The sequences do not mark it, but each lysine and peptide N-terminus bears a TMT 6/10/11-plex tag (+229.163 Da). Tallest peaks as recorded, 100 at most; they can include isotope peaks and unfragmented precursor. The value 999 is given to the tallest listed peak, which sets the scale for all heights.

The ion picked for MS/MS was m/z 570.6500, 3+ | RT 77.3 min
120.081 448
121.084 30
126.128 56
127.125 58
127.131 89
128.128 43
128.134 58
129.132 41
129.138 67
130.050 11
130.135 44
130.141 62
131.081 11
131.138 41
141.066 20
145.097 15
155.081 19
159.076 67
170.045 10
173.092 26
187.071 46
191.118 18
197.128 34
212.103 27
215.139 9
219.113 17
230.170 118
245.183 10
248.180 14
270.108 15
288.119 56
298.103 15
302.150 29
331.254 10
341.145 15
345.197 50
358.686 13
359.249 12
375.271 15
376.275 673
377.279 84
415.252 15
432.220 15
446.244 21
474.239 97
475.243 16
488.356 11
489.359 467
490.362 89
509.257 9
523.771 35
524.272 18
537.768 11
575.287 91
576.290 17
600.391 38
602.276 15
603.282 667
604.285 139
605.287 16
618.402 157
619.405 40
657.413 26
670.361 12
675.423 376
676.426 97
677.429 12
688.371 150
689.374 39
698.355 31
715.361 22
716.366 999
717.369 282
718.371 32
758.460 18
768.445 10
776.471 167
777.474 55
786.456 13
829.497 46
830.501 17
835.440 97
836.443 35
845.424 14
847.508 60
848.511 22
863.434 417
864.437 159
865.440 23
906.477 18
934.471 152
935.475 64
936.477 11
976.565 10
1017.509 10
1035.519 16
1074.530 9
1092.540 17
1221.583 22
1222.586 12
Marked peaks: 376.275 is y1 +K, 489.359 is y2 +I, 245.183 is y2^2+, 618.402 is y3 +E, 675.423 is y4 +G, 776.471 is y5 +T, 847.508 is y6 +A, 345.197 is b1 +D, 474.239 is b2 +E, 603.282 is b3 +E, 716.366 is b4 +L, 863.434 is b5 +F, 934.471 is b6 +A, 1035.519 is b7 +T, 1092.540 is b8 +G, 1221.583 is b9 +E, 359.249 is y1-17, 600.391 is y3-18, 657.413 is y4-18, 758.460 is y5-18, 829.497 is y6-18, 415.252 is y6-18^2+, 976.565 is y7-18, 698.355 is b4-18, 845.424 is b5-18, 1017.509 is b7-18, 1074.530 is b8-18, 446.244 is a2, 575.287 is a3, 688.371 is a4, 835.440 is a5, 906.477 is a6, 131.081 is int(TG-28), 141.066 is int(TG-18), 145.097 is int(AT-28), 155.081 is int(AT-18), 159.076 is int(TG), 173.092 is int(AT), 187.071 is int(GE), 191.118 is int(FA-28), 219.113 is int(FA), 270.108 is int(TGE-18), 288.119 is int(TGE), 120.081 is imm F, 230.170 is tag ion, 126.128 is reporter ion, 127.125 is reporter ion, 127.131 is reporter ion, 128.128 is reporter ion, 128.134 is reporter ion, 129.132 is reporter ion, 129.138 is reporter ion, 130.135 is reporter ion, 130.141 is reporter ion, 131.138 is reporter ion, 121.084 is imm F M+1, 377.279 is y1 M+1, 475.243 is b2 M+1, 490.362 is y2 M+1, 576.290 is a3 M+1, 604.285 is b3 M+1, 605.287 is b3 M+2, 619.405 is y3 M+1, 676.426 is y4 M+1, 677.429 is y4 M+2, 689.374 is a4 M+1, 717.369 is b4 M+1, 718.371 is b4 M+2, 777.474 is y5 M+1, 830.501 is y6-18 M+1, 836.443 is a5 M+1, 848.511 is y6 M+1, 864.437 is b5 M+1, 865.440 is b5 M+2, 935.475 is b6 M+1, 936.477 is b6 M+2, 1222.586 is b9 M+1
Suggested sequence: DEELFATGEIK
Confidence: very strong
Close rivals: none in contention
Molecular formula: C71[13C]8H126N14[15N]2O25; Error: -0.4 ppm; Explained intensity: 95%; Source protein: Aldehyde oxidase 1 (AOX1, Q9VF53); Position in protein: 627-637; Organism: Drosophila melanogaster; Precursor neutral mass: 1708.928 Da; Stretches of unproven order: none

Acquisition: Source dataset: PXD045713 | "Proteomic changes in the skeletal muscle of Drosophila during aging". Species of origin: Drosophila melanogaster. The sample: run type: fraction series; strain: w1118; material: thorax (skeletal muscle), male; mixed conditions: age 1 week and 8 weeks; fraction: 3. The proteins were cleaved with trypsin. Measured on Orbitrap Fusion (HCD).